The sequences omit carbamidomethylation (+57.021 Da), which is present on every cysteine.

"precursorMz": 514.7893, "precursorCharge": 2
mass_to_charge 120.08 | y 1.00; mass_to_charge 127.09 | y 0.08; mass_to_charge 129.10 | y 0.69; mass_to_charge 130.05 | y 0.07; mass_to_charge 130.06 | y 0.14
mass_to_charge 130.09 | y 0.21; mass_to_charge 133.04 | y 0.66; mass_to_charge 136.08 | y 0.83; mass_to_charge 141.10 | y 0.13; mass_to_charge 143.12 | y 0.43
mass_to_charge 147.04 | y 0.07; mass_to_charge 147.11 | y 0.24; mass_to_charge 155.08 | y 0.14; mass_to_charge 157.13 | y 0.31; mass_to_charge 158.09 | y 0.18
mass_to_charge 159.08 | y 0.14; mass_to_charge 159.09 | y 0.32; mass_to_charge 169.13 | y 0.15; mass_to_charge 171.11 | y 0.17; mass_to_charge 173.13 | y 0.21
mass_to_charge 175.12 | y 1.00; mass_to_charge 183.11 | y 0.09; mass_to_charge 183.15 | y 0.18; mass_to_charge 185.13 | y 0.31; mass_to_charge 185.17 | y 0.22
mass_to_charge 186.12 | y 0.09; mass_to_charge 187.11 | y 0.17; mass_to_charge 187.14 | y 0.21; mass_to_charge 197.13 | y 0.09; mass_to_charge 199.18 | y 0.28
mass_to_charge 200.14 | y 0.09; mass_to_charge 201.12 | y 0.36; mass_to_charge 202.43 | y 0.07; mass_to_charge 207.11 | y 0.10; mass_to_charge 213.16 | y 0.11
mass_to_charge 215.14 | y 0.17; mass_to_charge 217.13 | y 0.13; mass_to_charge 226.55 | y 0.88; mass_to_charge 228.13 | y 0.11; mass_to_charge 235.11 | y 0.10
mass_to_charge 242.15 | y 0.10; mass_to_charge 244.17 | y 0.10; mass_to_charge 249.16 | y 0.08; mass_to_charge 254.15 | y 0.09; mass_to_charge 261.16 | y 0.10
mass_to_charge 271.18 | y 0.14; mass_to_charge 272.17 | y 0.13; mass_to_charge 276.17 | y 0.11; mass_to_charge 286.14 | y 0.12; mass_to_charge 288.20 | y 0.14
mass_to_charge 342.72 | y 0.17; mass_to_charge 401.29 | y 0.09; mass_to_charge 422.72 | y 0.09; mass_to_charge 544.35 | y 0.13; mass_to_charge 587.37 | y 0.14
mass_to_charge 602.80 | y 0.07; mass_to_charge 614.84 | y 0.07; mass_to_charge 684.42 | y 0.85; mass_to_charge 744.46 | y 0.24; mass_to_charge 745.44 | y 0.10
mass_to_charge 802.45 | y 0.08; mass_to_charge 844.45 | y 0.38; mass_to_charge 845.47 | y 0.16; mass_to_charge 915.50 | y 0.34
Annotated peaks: 133.04 -> Imm-C(cam) | 157.13 -> a2 | 158.09 -> y1-NH3 | 159.09 -> Imm-W | 175.12 -> y1 | 185.13 -> b2 | 271.18 -> y2-NH3 | 288.20 -> y2 | 342.72 -> y5++ | 401.29 -> y3 | 422.72 -> y6++ | 587.37 -> y4 | 684.42 -> y5 | 844.45 -> y6 | 915.50 -> y7
Sequences that fit:
  IACPWLIR - 0.99
PTMs: only the fixed ones | Calculated mass: 1027.5637 Da | Error: +0.3 ppm | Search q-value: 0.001

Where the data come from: Conditions of this sample: material: tomb wall material. Digestion: trypsin. MS/MS acquired on Orbitrap Exploris 480.